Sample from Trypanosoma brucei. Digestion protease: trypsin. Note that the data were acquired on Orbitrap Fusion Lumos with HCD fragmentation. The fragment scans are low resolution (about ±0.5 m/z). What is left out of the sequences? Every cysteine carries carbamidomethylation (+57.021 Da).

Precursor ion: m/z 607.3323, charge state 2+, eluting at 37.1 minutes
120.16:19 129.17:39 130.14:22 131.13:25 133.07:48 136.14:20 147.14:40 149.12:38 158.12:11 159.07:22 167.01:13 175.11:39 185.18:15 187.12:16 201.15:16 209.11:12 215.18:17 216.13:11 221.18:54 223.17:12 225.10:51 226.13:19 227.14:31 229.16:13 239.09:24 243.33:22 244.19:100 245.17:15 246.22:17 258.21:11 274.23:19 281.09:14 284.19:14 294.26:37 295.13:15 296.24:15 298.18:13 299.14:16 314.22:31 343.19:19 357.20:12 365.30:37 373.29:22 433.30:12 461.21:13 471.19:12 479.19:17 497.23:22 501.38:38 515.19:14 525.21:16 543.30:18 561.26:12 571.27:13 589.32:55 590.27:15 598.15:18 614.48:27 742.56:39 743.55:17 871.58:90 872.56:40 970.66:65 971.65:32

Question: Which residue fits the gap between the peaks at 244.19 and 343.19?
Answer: Gap 99.00: valine (V), residue mass 99.07.

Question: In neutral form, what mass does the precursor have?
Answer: (m/z − 1.00728) × 2 = 1212.650 Da.

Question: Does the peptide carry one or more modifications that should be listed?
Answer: No reportable modification.

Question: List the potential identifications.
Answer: DQVEQIQVVR
Estimated probability: 0.99

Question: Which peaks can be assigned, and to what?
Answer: 158.12 -> y1-NH3; 175.11 -> y1; 227.14 -> b2-NH3; 244.19 -> b2; 274.23 -> y2; 343.19 -> b3; 373.29 -> y3; 501.38 -> y4; 614.48 -> y5; 742.56 -> y6; 743.55 -> y6 isotope; 871.58 -> y7; 872.56 -> y7 isotope; 970.66 -> y8; 971.65 -> y8 isotope